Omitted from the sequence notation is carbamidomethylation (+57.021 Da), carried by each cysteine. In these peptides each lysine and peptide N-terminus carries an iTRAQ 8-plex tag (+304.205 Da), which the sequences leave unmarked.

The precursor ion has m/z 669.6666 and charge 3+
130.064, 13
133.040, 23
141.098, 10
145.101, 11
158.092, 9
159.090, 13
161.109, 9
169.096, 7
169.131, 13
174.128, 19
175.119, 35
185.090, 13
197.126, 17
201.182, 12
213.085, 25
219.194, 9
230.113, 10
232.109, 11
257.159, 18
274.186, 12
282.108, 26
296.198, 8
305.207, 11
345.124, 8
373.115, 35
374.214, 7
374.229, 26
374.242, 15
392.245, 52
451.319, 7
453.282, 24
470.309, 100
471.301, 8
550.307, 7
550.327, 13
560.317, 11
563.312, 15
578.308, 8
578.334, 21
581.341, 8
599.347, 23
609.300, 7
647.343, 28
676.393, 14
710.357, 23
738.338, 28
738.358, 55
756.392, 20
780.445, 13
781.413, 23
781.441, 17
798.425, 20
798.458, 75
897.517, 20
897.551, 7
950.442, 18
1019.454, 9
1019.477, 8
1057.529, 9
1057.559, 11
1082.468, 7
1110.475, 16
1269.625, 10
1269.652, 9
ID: SWCPDCVQAEPVVR, probability 0.99
Modified residues: only the fixed ones
Molecular formula: C79[13C]7H135N24[15N]O26S2
Precursor mass error: +6.1 ppm
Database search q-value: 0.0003
Measured neutral mass: 2005.978 Da
Interpreted peaks:
470.309,y(4)
798.458,y(7)
738.358,b(3)
392.245,b(1)
175.119,y(1)
213.085,internal PD
453.282,y(4)-NH3
710.357,a(3)
599.347,y(5)
781.413,y(7)-NH3
578.334,b(2)
897.517,y(8)
257.159,y(2)-NH3
950.442,b(5)
1110.475,b(6)
185.090,internal PD-CO
780.445,y(7)-H2O
550.327,a(2)
159.090,imm. W
274.186,y(2)
560.317,b(2)-H2O
1057.559,y(9)
1269.625,y(11)
158.092,y(1)-NH3
581.341,y(5)-H2O
296.198,internal PVV
1082.468,a(6)

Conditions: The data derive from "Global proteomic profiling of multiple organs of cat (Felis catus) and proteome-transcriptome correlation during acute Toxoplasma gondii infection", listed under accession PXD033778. The material is from Felis catus. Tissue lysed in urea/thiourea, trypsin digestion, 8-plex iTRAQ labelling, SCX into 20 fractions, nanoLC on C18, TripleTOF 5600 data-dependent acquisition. Conditions of this sample: time: 7 days post-infection. The protease here was trypsin. Data were collected on TripleTOF 5600.